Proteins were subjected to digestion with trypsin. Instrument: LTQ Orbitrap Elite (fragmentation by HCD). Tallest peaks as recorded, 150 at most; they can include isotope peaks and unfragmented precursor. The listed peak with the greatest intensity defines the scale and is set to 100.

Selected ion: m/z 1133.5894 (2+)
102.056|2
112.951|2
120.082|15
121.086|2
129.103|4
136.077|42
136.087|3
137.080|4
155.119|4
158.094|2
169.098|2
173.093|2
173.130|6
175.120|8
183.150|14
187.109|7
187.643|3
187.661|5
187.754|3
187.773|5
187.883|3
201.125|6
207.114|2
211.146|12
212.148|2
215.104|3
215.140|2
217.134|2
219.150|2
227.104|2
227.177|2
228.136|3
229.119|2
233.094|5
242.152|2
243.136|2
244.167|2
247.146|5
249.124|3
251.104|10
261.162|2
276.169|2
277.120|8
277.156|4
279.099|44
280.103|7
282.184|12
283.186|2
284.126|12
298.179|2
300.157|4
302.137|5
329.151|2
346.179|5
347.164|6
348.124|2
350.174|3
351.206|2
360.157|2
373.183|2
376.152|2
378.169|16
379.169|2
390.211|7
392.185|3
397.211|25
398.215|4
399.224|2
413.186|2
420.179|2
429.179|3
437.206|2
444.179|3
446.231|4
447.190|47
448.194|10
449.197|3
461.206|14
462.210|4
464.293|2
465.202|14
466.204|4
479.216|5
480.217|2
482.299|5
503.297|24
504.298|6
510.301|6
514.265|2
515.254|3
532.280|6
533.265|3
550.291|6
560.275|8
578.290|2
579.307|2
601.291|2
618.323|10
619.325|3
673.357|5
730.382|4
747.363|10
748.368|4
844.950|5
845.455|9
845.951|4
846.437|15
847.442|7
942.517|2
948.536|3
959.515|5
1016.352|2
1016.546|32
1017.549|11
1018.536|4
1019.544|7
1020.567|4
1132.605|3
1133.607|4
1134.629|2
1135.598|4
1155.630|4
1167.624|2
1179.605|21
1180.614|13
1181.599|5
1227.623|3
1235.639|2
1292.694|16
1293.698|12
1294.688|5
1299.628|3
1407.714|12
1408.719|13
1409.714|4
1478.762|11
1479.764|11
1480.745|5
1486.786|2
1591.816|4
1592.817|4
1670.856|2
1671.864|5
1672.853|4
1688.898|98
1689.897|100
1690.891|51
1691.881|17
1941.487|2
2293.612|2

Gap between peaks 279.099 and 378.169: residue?
Taking the difference yields 99.070, in agreement with valine (V), residue mass 99.068.

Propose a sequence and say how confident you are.
YDVSIPLADLYGLVEDINTR
Posterior probability: 99%

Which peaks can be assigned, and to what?
102.056 E immonium, 136.077 Y immonium, 137.080 Y immonium isotope, 158.094 y1-NH3, 169.098 int(VS-H2O), 173.130 int(SI-CO), 175.120 y1, 183.150 int(IP-CO), 187.109 int(VS), 201.125 int(SI), 211.146 int(IP), 212.148 int(IP) isotope, 215.104 int(DV), 228.136 int(IN), 229.119 int(DL), 251.104 a2, 276.169 y2, 277.156 int(LY), 279.099 b2, 280.103 b2 isotope, 282.184 int(PLA), 283.186 int(PLA) isotope, 284.126 int(DVS-H2O), 298.179 int(SIP), 300.157 int(LAD), 302.137 int(DVS), 350.174 a3, 360.157 b3-H2O, 373.183 y3-NH3, 378.169 b3, 379.169 b3 isotope, 390.211 y3, 392.185 int(DLY), 397.211 int(PLAD), 398.215 int(PLAD) isotope, 399.224 int(GLVE), 437.206 a4, 447.190 b4-H2O, 448.194 b4-H2O isotope, 449.197 b4-H2O 2nd isotope, 465.202 b4, 466.204 b4 isotope, 503.297 y4, 504.298 y4 isotope, 550.291 a5, 560.275 b5-H2O, 578.290 b5, 601.291 y5-NH3, 618.323 y5, 619.325 y5 isotope, 673.357 int(PLADLY), 747.363 y6, 748.368 y6 isotope, 844.950 y15++, 845.455 y15++ isotope, 845.951 y15++ 2nd isotope, 846.437 y7, 847.442 y7 isotope, 959.515 y8, 1016.546 y9, 1017.549 y9 isotope, 1179.605 y10, 1180.614 y10 isotope, 1292.694 y11, 1293.698 y11 isotope, 1407.714 y12, 1408.719 y12 isotope, 1409.714 y12 2nd isotope, 1478.762 y13, 1479.764 y13 isotope, 1671.864 y15-NH3, 1672.853 y15-NH3 isotope, 1688.898 y15, 1689.897 y15 isotope, 1690.891 y15 2nd isotope, 1691.881 y15 3rd isotope

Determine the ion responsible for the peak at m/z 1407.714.
The peak at m/z 1407.714 is y12: the last 12 residues (DLYGLVEDINTR), charge 1+.